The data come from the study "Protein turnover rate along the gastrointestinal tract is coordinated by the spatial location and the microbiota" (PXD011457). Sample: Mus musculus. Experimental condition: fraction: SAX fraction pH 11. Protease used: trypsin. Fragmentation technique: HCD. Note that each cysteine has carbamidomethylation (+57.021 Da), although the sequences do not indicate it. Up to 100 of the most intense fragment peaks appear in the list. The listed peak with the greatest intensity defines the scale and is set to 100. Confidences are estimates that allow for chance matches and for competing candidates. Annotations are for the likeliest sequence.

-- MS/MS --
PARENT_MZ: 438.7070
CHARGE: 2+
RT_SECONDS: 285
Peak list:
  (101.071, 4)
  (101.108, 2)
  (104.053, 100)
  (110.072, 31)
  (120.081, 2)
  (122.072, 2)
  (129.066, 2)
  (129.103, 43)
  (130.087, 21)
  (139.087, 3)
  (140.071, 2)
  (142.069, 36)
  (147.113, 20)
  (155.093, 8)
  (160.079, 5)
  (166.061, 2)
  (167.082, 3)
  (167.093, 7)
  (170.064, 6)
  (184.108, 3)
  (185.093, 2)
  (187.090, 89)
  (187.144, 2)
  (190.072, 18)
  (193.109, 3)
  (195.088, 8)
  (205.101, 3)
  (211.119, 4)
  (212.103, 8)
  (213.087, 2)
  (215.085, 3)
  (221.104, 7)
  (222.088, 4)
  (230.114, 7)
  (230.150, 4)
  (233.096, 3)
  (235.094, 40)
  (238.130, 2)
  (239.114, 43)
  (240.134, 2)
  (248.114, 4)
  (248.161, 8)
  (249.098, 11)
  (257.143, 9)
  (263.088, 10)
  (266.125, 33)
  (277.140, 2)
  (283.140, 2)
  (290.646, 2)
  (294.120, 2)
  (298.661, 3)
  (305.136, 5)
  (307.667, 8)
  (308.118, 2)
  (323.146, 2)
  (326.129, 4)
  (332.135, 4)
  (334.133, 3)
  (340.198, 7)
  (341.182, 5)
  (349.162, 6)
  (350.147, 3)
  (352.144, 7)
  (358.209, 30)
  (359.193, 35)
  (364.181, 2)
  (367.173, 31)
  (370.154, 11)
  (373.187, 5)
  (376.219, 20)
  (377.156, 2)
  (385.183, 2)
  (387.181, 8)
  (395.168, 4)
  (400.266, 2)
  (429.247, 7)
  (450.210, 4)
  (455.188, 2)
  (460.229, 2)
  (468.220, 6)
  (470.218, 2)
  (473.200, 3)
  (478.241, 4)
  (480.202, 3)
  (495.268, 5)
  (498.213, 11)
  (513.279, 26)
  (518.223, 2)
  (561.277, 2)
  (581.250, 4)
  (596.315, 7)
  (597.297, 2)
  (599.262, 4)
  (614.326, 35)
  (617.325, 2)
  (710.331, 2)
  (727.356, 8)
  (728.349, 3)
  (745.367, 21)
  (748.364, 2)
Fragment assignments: {"147.113": "y1 +K", "248.161": "y2 +T", "376.219": "y3 +Q", "513.279": "y4 +H", "257.143": "y4++", "614.326": "y5 +T", "307.667": "y5++", "745.367": "y6 +M", "373.187": "y6++", "263.088": "b2 +MM", "129.103": "y1-H2O", "130.087": "y1-NH3", "230.150": "y2-H2O", "358.209": "y3-H2O", "359.193": "y3-NH3", "495.268": "y4-H2O", "596.315": "y5-H2O", "597.297": "y5-NH3", "298.661": "y5-H2O++", "727.356": "y6-H2O", "364.181": "y6-H2O++", "235.094": "a2", "205.101": "int MT-CO", "211.119": "int TH-CO", "212.103": "int QT-H2O", "215.085": "int MT-H2O", "221.104": "int TH-H2O", "230.114": "int QT", "233.096": "int MT", "238.130": "int HQ-CO", "239.114": "int TH", "266.125": "int HQ", "349.162": "int THQ-H2O", "352.144": "int MTH-H2O", "367.173": "int THQ", "370.154": "int MTH", "468.220": "int THQT", "498.213": "int MTHQ", "101.071": "immonium Q", "101.108": "immonium K", "104.053": "immonium M", "110.072": "immonium H"}
Top candidate: MMTHQTK [99%]
Elemental formula: C35H61N11O11S2 | Calculated monoisotopic mass: 875.3993 Da | Error: +0.1 ppm | Bonds covered: 6 of 6 | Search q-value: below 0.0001 | Neutral mass: 875.399 Da | Residues whose order the peaks leave open: none